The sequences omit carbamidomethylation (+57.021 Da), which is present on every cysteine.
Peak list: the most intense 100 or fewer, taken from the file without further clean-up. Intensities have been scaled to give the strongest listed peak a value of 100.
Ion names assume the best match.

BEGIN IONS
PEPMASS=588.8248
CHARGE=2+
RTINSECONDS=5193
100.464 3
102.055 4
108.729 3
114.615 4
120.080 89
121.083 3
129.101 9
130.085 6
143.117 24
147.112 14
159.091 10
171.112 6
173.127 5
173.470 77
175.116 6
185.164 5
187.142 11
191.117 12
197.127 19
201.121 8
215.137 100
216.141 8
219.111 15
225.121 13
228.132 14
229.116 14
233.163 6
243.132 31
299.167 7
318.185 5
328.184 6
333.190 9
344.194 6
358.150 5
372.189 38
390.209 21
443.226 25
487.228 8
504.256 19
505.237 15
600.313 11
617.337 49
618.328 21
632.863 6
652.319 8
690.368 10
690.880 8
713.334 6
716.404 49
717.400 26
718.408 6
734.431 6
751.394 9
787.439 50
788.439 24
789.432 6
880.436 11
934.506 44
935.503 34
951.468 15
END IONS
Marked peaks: 102.055 a1, 120.080 immonium F, 121.083 immonium F M+1, 129.101 y1-H2O, 130.085 y1-NH3, 143.117 int. AV-CO, 147.112 y1, 159.091 immonium W, 171.112 int. AV, 191.117 int. FA-CO, 215.137 a2, 216.141 a2 M+1, 219.111 int. FA, 225.121 b2-H2O, 228.132 int. LN, 243.132 b2, 333.190 y2, 358.150 int. NGW, 372.189 b3-H2O, 390.209 y3, 443.226 b4-H2O, 487.228 y4-NH3, 504.256 y4, 600.313 y5-NH3, 617.337 y5, 716.404 y6, 934.506 y8, 935.503 y8 M+1
Top hit: ELFAVLNGWK
Confidence: 99%
PTMs: none; Calculated mass: 1175.6339 Da; Explained intensity: 62%; Cleavages seen: 7 of 9; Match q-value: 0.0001; Protein: Sorcin-like isoform X1 (ROHU_015517, A0A498NPI3); Precursor neutral mass: 1175.635 Da

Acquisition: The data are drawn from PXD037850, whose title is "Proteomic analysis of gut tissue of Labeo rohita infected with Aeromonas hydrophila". Taxon: Labeo rohita. The sample: material: intestine tissue; treatment: vehicle (PBS injection); time: 48 hours post infection. The digesting enzyme was trypsin. Acquisition details: instrument Orbitrap Fusion, fragmentation HCD.